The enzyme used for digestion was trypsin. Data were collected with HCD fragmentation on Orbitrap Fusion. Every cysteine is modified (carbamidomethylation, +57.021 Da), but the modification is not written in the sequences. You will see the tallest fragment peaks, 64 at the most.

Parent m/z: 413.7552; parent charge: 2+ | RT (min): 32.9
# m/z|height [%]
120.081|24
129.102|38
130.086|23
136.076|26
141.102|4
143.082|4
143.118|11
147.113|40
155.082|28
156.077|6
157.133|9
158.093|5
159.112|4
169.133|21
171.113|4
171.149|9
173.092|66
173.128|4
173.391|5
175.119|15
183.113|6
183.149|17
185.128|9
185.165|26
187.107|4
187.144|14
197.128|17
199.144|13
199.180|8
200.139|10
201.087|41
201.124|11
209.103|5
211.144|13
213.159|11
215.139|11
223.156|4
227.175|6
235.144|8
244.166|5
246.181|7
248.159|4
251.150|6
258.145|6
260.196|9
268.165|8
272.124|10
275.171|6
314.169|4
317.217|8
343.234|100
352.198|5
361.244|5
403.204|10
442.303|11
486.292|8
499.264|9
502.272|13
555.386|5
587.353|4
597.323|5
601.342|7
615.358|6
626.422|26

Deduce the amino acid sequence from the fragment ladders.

For the precursor at m/z 413.7552 in charge state 2+, the neutral mass is 825.496 Da.

y series, C-terminal end first, starting from the mass of water plus a proton (19.018):
y1 147.113: +128.095 = K
y2 246.181: +99.068 = V
y3 343.234: +97.053 = P
y4 442.303: +99.069 = V
y5 555.386: +113.083 = L/I
y6 626.422: +71.036 = A
Gap between the last y ion and the whole peptide (MH+): 200.08 = a mass that would fit A + E

b ladder as read from the N-terminus, with a proton (1.007) as the base:
b2 201.087: +200.080 = a mass that would fit A + E
b3 272.124: +71.037 = A

Result: [200.080]ALVPVK, incomplete where a mass is shown. L stands for leucine or isoleucine, which have the same mass.

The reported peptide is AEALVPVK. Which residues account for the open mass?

200.080 = AE (calculated 200.080)
The whole peptide comes to 825.496 Da, against 825.496 measured.

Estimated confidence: confident
Peak annotations:
ion	m/z
y1-H2O	129.102
y1-NH3	130.086
y1	147.113
a2	173.092
b2	201.087
y2	246.181
b3	272.124
int(EAL)	314.169
y3	343.234
y4	442.303
y5	555.386
y6	626.422